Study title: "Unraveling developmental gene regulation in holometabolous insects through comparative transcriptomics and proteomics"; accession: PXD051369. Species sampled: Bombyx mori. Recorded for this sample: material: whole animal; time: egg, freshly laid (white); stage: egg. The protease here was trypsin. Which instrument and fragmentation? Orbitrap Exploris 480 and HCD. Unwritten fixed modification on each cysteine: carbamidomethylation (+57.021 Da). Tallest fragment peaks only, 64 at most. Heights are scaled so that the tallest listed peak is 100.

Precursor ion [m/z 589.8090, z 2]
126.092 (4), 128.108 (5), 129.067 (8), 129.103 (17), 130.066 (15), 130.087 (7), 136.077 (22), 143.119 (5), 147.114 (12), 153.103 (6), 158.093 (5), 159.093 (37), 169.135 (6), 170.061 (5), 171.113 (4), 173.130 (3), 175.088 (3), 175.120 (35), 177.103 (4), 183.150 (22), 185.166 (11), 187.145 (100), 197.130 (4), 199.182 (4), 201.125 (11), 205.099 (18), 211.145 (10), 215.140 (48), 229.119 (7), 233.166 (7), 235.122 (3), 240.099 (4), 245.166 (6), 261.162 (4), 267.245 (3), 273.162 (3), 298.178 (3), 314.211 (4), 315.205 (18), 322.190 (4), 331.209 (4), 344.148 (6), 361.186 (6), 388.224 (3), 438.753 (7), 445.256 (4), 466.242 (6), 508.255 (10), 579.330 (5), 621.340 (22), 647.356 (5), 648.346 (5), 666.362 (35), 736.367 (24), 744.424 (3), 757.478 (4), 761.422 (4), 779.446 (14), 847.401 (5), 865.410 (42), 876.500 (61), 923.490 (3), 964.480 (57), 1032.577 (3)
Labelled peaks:
175.120,y_1+
361.186,y_3+
508.255,y_4+
621.340,y_5+
736.367,y_6+
865.410,y_7+
964.480,y_8+
215.140,b_2+
314.211,b_3+
158.093,y_1-NH3+
847.401,y_7-H2O+
197.130,b_2-H2O+
187.145,a_2+
201.125,internal-VE-CO
229.119,internal-VE
233.166,internal-LF-CO
261.162,internal-LF
344.148,internal-VED
ID: TLVEDLFADR
Chance of being right: 99%
Precursor error: +4.7 ppm
Cleavages seen: 7 of 9
Protein: U5 small nuclear ribonucleoprotein 200 kDa helicase (A0A8R2R9V3)
Protein positions: 800-809
Another precursor seems to contribute: FGVPLSLYGAR [z=2] - b_2+ 205.099, y_4+ 466.242, y_5+ 579.330, y_6+ 666.362, y_7+ 779.446, y_8+ 876.500